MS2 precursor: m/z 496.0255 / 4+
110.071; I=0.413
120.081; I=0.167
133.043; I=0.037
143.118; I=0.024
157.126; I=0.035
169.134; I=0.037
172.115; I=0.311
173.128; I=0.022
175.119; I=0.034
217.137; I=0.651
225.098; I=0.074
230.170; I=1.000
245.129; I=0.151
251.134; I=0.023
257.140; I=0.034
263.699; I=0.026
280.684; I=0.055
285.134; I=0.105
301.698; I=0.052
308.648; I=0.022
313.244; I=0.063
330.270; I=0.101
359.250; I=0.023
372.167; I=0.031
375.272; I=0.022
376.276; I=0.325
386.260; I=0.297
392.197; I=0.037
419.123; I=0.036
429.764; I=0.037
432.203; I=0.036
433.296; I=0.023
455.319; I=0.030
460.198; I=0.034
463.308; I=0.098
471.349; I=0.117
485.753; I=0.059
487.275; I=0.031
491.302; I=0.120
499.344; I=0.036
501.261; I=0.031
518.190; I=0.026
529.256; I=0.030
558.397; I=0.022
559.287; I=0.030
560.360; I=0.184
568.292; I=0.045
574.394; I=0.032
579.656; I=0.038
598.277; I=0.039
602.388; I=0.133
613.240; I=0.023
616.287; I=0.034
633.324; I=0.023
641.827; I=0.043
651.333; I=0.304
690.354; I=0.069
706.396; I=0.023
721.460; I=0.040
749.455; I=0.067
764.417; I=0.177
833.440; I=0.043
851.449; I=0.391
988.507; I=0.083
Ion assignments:
y1 376.28
y2 491.30
y3 651.33
y4 764.42
y5 851.45
y6 988.51
y7++ 568.29
y8++ 641.83
y9++ 690.35
y10+++ 579.66
b2 245.13
b3 602.39
b3++ 301.70
y1-NH3 359.25
y3-H2O 633.32
y5-H2O 833.44
y6-H2O++ 485.75
y7-H2O++ 559.29
a2 217.14
a3 574.39
internal-HS 225.10
internal-FH-CO 257.14
internal-FH 285.13
internal-FHS 372.17
internal-PFF 392.20
internal-FFH 432.20
internal-K(+229.16)P 455.32
internal-IK(+229.16) 471.35
internal-PFFH 529.26
internal-PFFHS 616.29
internal-K(+229.16)PFF 749.46
imm. H 110.07
imm. F 120.08
imm. C(cam) 133.04
whole tag 230.17
Possible peptides:
1) MIK(+229.16)PFFHSLC(+57.02)DK(+229.16)	high
Modifications: a TMT 6/10/11-plex tag on K3, carbamidomethylation on C10 and a TMT 6/10/11-plex tag on K12 | Calculated mass: 1980.0731 Da | Precursor mass error: -0.1 ppm | Matched intensity: 74% | Cleavages seen: 10 of 11 | From protein: Thioredoxin (Txn, P10639) | Organism: Mus musculus | Stretches of unproven order: M1-I2

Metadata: Organism of origin: Mus musculus. Cleaved with trypsin. These are HCD spectra acquired on Orbitrap Exploris 240.